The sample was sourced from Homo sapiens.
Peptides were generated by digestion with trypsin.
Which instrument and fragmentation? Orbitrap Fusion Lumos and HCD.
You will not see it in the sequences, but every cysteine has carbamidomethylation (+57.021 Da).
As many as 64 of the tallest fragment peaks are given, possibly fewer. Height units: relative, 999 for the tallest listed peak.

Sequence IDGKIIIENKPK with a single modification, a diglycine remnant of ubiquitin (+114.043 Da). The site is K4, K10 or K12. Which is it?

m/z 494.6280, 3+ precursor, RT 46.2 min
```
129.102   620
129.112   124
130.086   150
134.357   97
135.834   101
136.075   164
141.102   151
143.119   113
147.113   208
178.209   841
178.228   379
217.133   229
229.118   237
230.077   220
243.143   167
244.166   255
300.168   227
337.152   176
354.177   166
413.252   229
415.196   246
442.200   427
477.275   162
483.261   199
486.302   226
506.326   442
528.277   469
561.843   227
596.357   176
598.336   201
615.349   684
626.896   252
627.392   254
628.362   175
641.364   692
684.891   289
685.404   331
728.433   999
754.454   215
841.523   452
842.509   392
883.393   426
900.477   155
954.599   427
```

The site turns out to be K4: IDGK[+114.0429]IIIENKPK. Localization to K4 is in line with y5 at 615.349, b5 at 641.364 and y6 at 728.433; localization to K10 is not. The modification must be on K4, not on K12, to fit y5 at 615.349, b5 at 641.364 and y6 at 728.433.

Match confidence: firm, 99%
Interpreted peaks: 129.10 y1-H2O, 130.09 y1-NH3, 147.11 y1, 229.12 b2, 244.17 y2, 300.17 internal-GK[+114.0429], 413.25 internal-GK[+114.0429]I, 415.20 internal-DGK[+114.0429], 486.30 y4, 528.28 b4, 615.35 y5, 627.39 y10 2+, 641.36 b5, 684.89 y11 2+, 728.43 y6, 754.45 b6, 841.52 y7, 954.60 y8